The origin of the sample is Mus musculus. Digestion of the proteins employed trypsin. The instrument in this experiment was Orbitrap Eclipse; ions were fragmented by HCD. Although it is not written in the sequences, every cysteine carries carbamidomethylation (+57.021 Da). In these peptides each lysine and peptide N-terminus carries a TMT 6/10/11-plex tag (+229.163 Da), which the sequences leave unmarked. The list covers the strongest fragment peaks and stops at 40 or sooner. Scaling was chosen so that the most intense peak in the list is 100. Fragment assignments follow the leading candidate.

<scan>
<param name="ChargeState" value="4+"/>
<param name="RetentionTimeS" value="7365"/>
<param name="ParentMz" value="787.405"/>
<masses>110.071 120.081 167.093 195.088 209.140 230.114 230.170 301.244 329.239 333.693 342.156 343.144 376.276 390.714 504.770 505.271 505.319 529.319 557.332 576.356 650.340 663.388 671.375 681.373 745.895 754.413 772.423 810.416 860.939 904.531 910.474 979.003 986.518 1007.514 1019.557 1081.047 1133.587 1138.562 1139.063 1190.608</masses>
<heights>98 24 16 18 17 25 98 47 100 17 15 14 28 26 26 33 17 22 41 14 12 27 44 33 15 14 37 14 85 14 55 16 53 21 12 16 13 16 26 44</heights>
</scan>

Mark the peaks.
[(376.28, "y1"), (505.32, "y2"), (576.36, "y3"), (663.39, "y4"), (904.53, "y6"), (1019.56, "y7"), (681.37, "y9²⁺"), (745.90, "y10²⁺"), (810.42, "y11²⁺"), (860.94, "y12²⁺"), (910.47, "y13²⁺"), (979.00, "y14²⁺"), (1007.51, "y15²⁺"), (1081.05, "y16²⁺"), (1138.56, "y17²⁺"), (329.24, "b1"), (557.33, "b3"), (671.38, "b4"), (772.42, "b5"), (986.52, "b7"), (1133.59, "b8"), (1190.61, "b9"), (754.41, "b5-H2O"), (301.24, "a1"), (167.09, "GH-CO internal"), (195.09, "GH internal"), (342.16, "FGH internal"), (343.14, "PMN internal"), (110.07, "H immonium"), (120.08, "F immonium"), (230.17, "intact tag"), (1139.06, "y17²⁺ 13C")]

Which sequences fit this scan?
VPMNTVDFGHVTEEWRDLQSAEK (very strong, 99%)

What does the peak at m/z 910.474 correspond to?
Peak at m/z 910.474, assigned y13²⁺: the last 13 residues (VTEEWRDLQSAEK), charge 2+.

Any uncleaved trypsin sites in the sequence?
Number missed: 1, directly after R16.